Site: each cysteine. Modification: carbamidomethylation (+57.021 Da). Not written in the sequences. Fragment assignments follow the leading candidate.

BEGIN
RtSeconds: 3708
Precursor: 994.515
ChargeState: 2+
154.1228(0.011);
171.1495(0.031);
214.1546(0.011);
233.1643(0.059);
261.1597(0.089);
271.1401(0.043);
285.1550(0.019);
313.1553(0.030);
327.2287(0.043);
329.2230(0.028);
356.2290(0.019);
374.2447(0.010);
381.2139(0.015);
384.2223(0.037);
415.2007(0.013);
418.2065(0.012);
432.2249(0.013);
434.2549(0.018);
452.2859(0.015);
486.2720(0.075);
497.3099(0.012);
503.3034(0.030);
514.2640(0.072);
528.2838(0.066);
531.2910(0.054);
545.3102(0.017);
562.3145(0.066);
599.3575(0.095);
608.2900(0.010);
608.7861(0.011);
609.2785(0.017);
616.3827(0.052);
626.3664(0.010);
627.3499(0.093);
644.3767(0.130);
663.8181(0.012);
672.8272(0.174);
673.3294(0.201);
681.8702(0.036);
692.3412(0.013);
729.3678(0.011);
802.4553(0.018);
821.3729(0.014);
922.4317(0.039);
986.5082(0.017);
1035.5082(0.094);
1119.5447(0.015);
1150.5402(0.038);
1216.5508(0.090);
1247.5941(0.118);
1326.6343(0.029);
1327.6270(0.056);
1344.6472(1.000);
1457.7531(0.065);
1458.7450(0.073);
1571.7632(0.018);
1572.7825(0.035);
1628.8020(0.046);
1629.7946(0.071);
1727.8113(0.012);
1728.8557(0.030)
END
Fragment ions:
  233.1643 a2
  261.1597 b2
  271.1401 internal-VGN
  285.1550 internal-GNL
  384.2223 internal-VGNL
  418.2065 internal-FVGN
  434.2549 y3
  514.2640 b5-NH3
  531.2910 b5
  616.3827 a6
  626.3664 b6-H2O
  627.3499 b6-NH3
  644.3767 b6
  663.8181 y11-H2O++
  672.8272 y11++
  673.3294 y11++ 13C
  692.3412 y5
  729.3678 y12++
  821.3729 y6
  922.4317 y7
  1035.5082 y8
  1150.5402 y9
  1247.5941 y10
  1326.6343 y11-H2O
  1327.6270 y11-NH3
  1344.6472 y11
  1571.7632 y13
  1628.8020 y14
  1629.7946 y14 13C
Putative peptide: LFVGNLPPDITEEEMRK, probability 99%
Modified residues: none | Molecular formula: C88H142N22O28S | Matched intensity: 72% | Protein's organism: Homo sapiens | Order not fixed by the main ion series: L1-F2, M15-K17

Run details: Sample organism: Homo sapiens. Recorded for this sample: strain: U2OS; extract: His10-SUMO-2 conjugate purification (denaturing). Proteins were digested with trypsin. The method of fragmentation was HCD.